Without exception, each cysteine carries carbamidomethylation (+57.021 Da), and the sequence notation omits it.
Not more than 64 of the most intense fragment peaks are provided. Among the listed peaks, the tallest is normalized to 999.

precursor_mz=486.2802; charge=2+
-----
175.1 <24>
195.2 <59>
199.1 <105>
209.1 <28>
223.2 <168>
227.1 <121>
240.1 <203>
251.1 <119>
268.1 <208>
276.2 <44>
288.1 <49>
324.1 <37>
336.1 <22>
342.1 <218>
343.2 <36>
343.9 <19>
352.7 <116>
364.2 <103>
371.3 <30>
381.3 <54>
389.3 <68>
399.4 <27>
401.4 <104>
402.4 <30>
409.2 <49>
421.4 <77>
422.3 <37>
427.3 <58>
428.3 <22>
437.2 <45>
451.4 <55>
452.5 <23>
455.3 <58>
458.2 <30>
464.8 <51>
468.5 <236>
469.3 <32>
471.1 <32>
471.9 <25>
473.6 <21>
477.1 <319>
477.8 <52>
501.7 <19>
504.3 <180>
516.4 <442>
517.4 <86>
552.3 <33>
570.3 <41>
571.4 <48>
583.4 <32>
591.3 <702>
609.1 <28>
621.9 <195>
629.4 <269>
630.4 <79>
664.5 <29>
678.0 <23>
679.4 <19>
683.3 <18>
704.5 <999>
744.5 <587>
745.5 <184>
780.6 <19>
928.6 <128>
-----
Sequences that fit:
1. [+26.0157]-QILSDLTR (0.75)
Neutral mass: 970.546 Da
Assigned peaks:
  704.5 y6
  591.3 y5
  477.1 prec-H2O²⁺
  268.1 b2
  240.1 a2
  504.3 y4
  251.1 b2-NH3
  352.7 y6²⁺
  364.2 b3-NH3
  389.3 y3
  451.4 b4-NH3
  381.3 b3
  409.2 y7²⁺
  276.2 y2
  583.4 b5
  371.3 y3-H2O
  175.1 y1
  452.5 b4-NH3 iso1
  679.4 b6-NH3

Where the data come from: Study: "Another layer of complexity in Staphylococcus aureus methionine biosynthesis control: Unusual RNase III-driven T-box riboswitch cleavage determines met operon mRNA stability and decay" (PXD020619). The origin of the sample is Staphylococcus aureus subsp. aureus str. Newman. Protease used: trypsin. Fragmentation technique: CID. Fragments were measured at unit resolution, so match them within 0.5 m/z.